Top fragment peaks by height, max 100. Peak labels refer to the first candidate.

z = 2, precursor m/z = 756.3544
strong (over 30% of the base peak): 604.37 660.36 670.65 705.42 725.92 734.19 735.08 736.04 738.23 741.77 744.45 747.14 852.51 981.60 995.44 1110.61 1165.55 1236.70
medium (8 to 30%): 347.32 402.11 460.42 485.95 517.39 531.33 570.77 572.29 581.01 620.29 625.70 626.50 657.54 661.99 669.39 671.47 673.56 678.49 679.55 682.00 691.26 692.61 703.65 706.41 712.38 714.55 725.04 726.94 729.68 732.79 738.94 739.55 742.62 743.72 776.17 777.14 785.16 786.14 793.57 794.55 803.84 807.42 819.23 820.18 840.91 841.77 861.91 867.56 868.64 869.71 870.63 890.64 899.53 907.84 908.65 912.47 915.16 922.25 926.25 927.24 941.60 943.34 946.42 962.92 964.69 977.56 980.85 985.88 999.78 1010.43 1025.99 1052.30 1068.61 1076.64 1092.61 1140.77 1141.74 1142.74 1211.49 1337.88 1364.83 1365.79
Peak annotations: {"y3": 347.32, "b3": 402.11, "y4": 460.42, "y5": 517.39, "b4": 531.33, "y6": 604.37, "b5": 660.36, "y12++": 669.39, "y7": 705.42, "y7 isotope": 706.41, "precursor-H2O++": 747.14, "b6": 807.42, "y8": 852.51, "y9": 981.60, "b8": 995.44, "y10-H2O": 1092.61, "y10": 1110.61, "b10": 1165.55, "b11": 1236.70, "y12": 1337.88}
Candidate: (carb)-MNIEEFTSGLAEK, probability 90%
Modifications: carbamylation on the N-terminus; Precursor mass error: -2.1 ppm; Intensity explained: 29%; Backbone bonds with an ion: 10 of 12; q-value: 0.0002; Source protein: Ribosomal RNA small subunit methyltransferase G (rsmG, P25813); Organism: Bacillus subtilis; Measured neutral mass: 1510.694 Da

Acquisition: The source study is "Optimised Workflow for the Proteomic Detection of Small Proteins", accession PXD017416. The specimen is from Bacillus subtilis subsp. subtilis str. 168. Digestion: trypsin. Acquired with CID fragmentation. Expect fragment mass errors of up to 0.5 m/z.